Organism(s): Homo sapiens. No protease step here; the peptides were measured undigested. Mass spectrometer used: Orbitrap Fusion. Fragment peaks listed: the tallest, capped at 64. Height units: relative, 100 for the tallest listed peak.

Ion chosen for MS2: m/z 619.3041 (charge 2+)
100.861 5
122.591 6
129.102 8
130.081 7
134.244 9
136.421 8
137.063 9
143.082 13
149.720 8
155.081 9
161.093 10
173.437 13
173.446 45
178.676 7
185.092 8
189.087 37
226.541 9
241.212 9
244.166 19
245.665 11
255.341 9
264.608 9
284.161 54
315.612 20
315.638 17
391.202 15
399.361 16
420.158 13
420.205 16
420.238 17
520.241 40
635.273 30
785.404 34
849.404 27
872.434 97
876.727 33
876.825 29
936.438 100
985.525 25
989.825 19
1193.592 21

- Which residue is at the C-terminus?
  Lysine, K.

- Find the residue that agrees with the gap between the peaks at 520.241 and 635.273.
  Observed 115.032, residue mass 115.027, matched to aspartate (D).

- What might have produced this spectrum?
  - STISTLDEM[Oxidation]PK	high

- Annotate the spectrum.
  {"y2": 244.166, "y3": 391.202, "y4": 520.241, "y5": 635.273, "y7": 849.404, "y8": 936.438, "b2": 189.087, "y1-H2O": 129.102, "y7-CH4SO": 785.404, "y8-CH4SO": 872.434, "y9-CH4SO": 985.525, "b3-H2O": 284.161, "a2": 161.093}

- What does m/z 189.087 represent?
  The peak at m/z 189.087 belongs to b2, i.e. the first 2 residues (ST), charge 1+.